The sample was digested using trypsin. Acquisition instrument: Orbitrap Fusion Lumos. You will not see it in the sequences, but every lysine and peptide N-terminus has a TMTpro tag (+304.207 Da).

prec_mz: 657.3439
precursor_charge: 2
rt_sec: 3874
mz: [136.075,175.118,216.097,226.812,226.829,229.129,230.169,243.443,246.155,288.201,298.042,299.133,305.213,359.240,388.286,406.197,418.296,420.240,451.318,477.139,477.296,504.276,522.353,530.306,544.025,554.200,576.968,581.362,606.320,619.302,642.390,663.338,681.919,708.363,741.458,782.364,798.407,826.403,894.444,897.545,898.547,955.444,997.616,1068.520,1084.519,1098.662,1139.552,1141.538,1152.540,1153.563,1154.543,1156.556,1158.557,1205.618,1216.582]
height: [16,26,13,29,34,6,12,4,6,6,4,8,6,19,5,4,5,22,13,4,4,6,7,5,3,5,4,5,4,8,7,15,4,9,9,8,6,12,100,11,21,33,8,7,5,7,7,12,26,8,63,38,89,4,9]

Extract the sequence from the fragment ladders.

The precursor at m/z 657.3439 with charge 2+ has a neutral mass of 1312.673 Da.

y series, read from the C-terminus, beginning at water plus a proton (19.018):
y1 175.118: +156.100 = R
y2 246.155: +71.037 = A
y3 359.240: +113.085 = L/I
y 708.363: +349.123 = a gap consistent with W + Y
y 894.444: +186.081 = W
Last y ion to whole peptide (MH+): 419.24 = D with the terminal +304.21

The b ladder begins at 1.007 (a proton) and is read from the N-terminus:
b1 420.240: +419.233 = D with the terminal +304.21
b2 606.320: +186.080 = W
b3 663.338: +57.018 = G
b4 826.403: +163.065 = Y
b5 955.444: +129.041 = E
b6 1068.520: +113.076 = L/I
From: last b ion; to: whole peptide (MH+ - H2O); difference: 227.15 = a gap consistent with A + R

The peptide DWGYELAR is the match, with a theoretical mass of 1312.674 Da. Telling L from I takes more than these masses.

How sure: 0.99
Peak identities: 175.118 is y1+ | 246.155 is y2+ | 359.240 is y3+ | 708.363 is y6+ | 894.444 is y7+ | 420.240 is b1+ | 606.320 is b2+ | 663.338 is b3+ | 826.403 is b4+ | 955.444 is b5+ | 1068.520 is b6+ | 229.129 is y2-NH3+ | 798.407 is a4+ | 406.197 is internal-YEL | 136.075 is imm. Y | 305.213 is tag ion